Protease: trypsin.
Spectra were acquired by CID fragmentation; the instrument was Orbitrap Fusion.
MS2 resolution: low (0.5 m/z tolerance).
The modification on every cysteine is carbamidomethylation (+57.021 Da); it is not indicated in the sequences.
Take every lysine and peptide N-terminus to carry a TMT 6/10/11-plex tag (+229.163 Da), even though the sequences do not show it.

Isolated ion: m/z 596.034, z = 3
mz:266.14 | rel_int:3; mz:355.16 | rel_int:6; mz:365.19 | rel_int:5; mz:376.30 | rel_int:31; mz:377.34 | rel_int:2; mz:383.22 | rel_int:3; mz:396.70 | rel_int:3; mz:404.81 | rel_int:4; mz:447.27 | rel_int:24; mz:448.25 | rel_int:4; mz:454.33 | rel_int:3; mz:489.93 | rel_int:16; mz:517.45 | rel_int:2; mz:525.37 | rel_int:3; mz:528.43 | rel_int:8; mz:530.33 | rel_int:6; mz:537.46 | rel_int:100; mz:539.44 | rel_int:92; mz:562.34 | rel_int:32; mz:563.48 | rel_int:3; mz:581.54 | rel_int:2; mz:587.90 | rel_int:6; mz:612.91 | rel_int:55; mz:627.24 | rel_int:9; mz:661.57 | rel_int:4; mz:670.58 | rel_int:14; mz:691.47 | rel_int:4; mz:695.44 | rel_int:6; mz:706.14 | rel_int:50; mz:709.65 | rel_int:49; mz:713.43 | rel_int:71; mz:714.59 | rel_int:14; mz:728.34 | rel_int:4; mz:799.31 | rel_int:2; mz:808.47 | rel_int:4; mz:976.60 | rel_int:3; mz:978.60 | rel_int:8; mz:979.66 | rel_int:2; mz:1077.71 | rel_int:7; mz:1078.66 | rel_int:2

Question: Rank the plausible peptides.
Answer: VALVTPPAVFDAK (very high, 99%)

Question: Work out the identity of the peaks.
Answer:
- y4²⁺, 355.16
- y1, 376.30
- y1 iso1, 377.34
- y5²⁺, 404.81
- y2, 447.27
- y2 iso1, 448.25
- b7²⁺, 454.33
- b8²⁺, 489.93
- y8-H2O²⁺, 528.43
- b9-H2O²⁺, 530.33
- y8²⁺, 537.46
- b9²⁺, 539.44
- y3, 562.34
- y3 iso1, 563.48
- y9²⁺, 587.90
- b10²⁺, 612.91
- b11-H2O²⁺, 661.57
- b11²⁺, 670.58
- y4-H2O, 691.47
- b5-H2O, 695.44
- b12²⁺, 706.14
- b5, 713.43
- b5 iso1, 714.59
- y5, 808.47
- y7, 976.60
- b8, 978.60
- b8 iso1, 979.66
- b9, 1077.71
- b9 iso1, 1078.66